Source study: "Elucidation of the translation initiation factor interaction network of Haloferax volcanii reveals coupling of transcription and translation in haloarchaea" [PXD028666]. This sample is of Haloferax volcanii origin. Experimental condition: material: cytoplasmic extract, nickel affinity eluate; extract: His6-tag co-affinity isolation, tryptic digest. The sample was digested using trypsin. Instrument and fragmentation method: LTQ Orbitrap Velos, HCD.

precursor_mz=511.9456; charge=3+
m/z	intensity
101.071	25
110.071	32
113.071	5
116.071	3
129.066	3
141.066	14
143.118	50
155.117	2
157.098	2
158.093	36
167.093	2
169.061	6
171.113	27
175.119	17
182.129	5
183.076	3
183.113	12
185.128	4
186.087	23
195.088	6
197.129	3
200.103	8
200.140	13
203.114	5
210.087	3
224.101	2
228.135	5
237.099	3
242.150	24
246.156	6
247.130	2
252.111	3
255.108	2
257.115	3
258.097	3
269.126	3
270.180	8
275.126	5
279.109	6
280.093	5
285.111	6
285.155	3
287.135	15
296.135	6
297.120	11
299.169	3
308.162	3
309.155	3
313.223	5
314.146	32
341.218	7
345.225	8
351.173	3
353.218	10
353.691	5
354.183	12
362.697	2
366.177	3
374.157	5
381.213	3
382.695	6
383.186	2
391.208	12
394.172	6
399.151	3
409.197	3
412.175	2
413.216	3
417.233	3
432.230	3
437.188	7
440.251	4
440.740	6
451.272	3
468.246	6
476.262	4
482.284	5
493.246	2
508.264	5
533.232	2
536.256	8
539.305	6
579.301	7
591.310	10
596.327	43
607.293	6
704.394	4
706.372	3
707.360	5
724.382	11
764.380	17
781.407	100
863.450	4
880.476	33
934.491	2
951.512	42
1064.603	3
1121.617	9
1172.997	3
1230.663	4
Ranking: {"NAQVGIAVGQGGHVAR": "almost certain"}
Modified residues: none | Mass error: -1.4 ppm | Explained intensity: 75% | Protein match: NAD(P)/FAD-dependent oxidoreductase (JK351_17155, A0A8T5C4U4) | Order not shown by the fragments: N1-A2
Annotation: 781.407 [y8], 143.118 [internal GI-CO], 596.327 [y6], 951.512 [y10], 158.093 [a2], 880.476 [y9], 110.071 [imm(H)], 314.146 [b3], 171.113 [internal GI], 101.071 [imm(Q)], 242.150 [internal GIA], 186.087 [b2], 175.119 [y1], 764.380 [y8-NH3], 200.140 [internal QV-CO], 354.183 [y7-NH3²⁺], 391.208 [y8²⁺], 724.382 [y7], 297.120 [b3-NH3], 1121.617 [y12], 345.225 [y3], 200.103 [internal AQ], 270.180 [internal VGI], 341.218 [internal VGIA], 579.301 [y6-NH3], 246.156 [y2], 539.305 [y5], 382.695 [y8-NH3²⁺], 296.135 [b3-H2O], 195.088 [internal GH], 169.061 [b2-NH3], 440.740 [y9²⁺], 482.284 [y4], 228.135 [internal QV], 707.360 [y7-NH3], 185.128 [internal IA], 476.262 [y10²⁺], 863.450 [y9-NH3], 285.155 [internal QVG], 1064.603 [y11], 252.111 [internal GGH], 413.216 [b4], 299.169 [internal AQV], 432.230 [y9-NH3²⁺], 157.098 [internal VG], 934.491 [y10-NH3], 167.093 [internal GH-CO], 362.697 [y7²⁺]